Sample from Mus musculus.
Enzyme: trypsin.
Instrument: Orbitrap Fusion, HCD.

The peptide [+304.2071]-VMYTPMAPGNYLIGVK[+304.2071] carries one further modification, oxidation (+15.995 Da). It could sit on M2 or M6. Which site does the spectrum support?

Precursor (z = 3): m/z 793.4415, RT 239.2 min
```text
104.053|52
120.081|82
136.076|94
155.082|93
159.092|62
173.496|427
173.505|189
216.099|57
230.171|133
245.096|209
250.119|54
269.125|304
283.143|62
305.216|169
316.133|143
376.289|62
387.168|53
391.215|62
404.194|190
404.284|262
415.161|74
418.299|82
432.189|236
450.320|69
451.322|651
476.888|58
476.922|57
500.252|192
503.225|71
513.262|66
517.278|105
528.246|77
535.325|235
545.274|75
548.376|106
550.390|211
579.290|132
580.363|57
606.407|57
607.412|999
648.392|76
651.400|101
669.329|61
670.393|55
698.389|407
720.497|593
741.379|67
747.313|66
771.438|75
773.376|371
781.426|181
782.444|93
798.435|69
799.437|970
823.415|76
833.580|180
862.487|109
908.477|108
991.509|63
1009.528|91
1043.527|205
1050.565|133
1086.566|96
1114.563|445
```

Result: site M6, [+304.2071]-VMYTPM[+15.9949]APGNYLIGVK[+304.2071]. b2 at 535.325, b3 at 698.389 and b4 at 799.437 can be explained by M6 but not by M2.

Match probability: 99%
Ion assignments: y3 = 607.412; b4 = 799.437; y1 = 451.322; y4 = 720.497; b7 = 1114.563; b3 = 698.389; int(PGN) = 269.125; b1 = 404.284; int(PGNY) = 432.189; b2 = 535.325; y2 = 550.390; int(PM[+15.9949]) = 245.096; b6 = 1043.527; b4-H2O = 781.426; y5 = 833.580; intact tag = 305.216; int(PM[+15.9949]A) = 316.133; b7-CH4SO = 1050.565; a7 = 1086.566; Imm-Y = 136.076; int(PG) = 155.082; a4 = 771.438; int(PGNYL) = 545.274; a1 = 376.289; a3 = 670.393; Imm-M = 104.053